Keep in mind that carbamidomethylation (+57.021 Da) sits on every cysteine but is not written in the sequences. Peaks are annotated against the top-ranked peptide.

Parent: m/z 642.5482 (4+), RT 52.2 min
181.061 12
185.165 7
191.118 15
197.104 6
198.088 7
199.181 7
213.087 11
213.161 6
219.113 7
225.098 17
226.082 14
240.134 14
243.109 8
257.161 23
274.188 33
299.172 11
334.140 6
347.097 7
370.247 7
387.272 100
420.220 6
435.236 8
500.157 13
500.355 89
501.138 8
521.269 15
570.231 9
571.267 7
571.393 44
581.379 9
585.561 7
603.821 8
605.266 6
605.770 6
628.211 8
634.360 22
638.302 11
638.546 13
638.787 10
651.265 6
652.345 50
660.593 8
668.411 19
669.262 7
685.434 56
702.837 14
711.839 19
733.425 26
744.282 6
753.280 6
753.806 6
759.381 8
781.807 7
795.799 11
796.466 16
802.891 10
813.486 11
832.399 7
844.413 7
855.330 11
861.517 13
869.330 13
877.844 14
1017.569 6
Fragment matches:
- int IV-CO, 185.17
- int IV, 213.16
- b2-H2O, 225.10
- b2-NH3, 226.08
- b2, 243.11
- y2-NH3, 257.16
- y2, 274.19
- int NAL, 299.17
- y3-NH3, 370.25
- y3, 387.27
- b4-H2O, 500.16
- y4, 500.36
- b4-NH3, 501.14
- y5, 571.39
- b5-H2O, 628.21
- y6-NH3, 668.41
- y6, 685.43
- y12^2+, 702.84
- y13^2+, 759.38
- b13-NH3^2+, 795.80
- y7-NH3, 796.47
- y7, 813.49
- b14-NH3^2+, 869.33
- b14^2+, 877.84
Hits:
1. QNCDQFEKLGEYGFQNALIVR with a calcium ion in place of two protons (+37.947 Da); the site is not settled [0.90]
From protein: Albumin (ALB, P02769); Protein's organism: Bos taurus; Observed mass: 2566.164 Da

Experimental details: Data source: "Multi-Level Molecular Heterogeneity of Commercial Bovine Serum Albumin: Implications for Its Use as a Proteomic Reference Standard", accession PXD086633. Derived from Bos taurus. The sample: material: commercial serum albumin preparation; commercial source: Merck-Sigma; extract: reduced, carbamidomethylated, trypsin digest. The sample was digested using trypsin. Spectra were recorded on Q Exactive using HCD fragmentation.